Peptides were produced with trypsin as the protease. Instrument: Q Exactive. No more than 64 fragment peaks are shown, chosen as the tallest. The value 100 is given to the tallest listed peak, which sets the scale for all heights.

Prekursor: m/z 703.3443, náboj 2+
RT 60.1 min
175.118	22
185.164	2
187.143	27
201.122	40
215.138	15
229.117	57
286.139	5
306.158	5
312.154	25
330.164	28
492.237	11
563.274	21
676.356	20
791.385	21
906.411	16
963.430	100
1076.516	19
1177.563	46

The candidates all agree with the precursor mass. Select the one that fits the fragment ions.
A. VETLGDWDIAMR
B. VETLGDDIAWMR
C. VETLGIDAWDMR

Best fit: B

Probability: 0.99
Marked peaks: y8 = 963.430; b2 = 229.117; y10 = 1177.563; a2 = 201.122; b3 = 330.164; internal TL-28 = 187.143; b3-18 = 312.154; y1 = 175.118; y6 = 791.385; y4 = 563.274; y5 = 676.356; y9 = 1076.516; y7 = 906.411; internal TL = 215.138; y3 = 492.237; y2 = 306.158; internal LGD = 286.139